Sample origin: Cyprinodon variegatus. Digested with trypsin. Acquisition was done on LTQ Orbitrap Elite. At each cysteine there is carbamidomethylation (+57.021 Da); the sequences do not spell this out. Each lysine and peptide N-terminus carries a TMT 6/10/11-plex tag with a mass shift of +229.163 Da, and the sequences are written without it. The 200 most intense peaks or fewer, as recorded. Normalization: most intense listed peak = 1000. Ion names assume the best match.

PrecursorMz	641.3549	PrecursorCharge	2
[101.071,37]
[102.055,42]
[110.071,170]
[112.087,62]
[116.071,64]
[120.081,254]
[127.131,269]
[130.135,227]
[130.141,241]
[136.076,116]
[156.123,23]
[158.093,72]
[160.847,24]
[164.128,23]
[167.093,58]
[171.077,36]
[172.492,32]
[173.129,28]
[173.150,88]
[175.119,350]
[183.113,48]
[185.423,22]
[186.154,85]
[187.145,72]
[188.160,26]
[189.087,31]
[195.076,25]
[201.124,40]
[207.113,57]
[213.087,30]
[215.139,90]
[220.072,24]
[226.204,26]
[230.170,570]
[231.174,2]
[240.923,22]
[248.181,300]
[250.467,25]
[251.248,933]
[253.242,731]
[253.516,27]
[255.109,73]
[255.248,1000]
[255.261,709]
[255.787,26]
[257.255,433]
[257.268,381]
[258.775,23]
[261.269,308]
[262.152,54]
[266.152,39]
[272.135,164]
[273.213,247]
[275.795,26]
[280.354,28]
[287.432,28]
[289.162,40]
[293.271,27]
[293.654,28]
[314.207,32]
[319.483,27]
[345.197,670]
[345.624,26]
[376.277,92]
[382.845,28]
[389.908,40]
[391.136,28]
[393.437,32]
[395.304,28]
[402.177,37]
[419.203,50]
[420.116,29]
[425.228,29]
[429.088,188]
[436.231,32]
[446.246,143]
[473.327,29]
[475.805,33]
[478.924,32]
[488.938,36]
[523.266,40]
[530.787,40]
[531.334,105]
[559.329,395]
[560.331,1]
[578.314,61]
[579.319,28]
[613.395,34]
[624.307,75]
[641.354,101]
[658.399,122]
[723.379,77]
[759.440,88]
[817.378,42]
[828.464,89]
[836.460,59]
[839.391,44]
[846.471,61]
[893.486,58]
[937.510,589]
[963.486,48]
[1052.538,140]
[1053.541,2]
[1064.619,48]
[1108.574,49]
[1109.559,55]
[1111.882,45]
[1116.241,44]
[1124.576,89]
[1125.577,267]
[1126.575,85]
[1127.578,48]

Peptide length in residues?
Residues: 9.

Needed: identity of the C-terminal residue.
R, that is, arginine.

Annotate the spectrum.
112.087: immonium R-NH3
120.081: immonium F
127.131: tag reporter
130.135: tag reporter
130.141: tag reporter
158.093: y1-NH3
175.119: y1
230.170: tag ion
231.174: tag ion M+1
272.135: y2-NH3
289.162: y2
314.207: TIV internal
345.197: b1
419.203: y3-NH3
436.231: y3
446.246: b2
523.266: y4
531.334: a3
559.329: b3
560.331: b3 M+1
624.307: y5
641.354: p²⁺
658.399: b4
723.379: y6
759.440: b5
828.464: b6-H2O
836.460: y7
846.471: b6
937.510: y8

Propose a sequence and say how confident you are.
N(+0.98)TIVTSFNR
Match probability: 0.99
Other possibilities: none

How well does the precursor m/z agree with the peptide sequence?
The error is +1.9 ppm relative to the theoretical m/z of 641.3537.

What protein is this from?
Aconitate hydratase, mitochondrial (A0A3Q2CT81), residues 468 to 476; number of other genes with the same peptide: 3.

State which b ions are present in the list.
b1, b2, b3, b4, b5 and b6.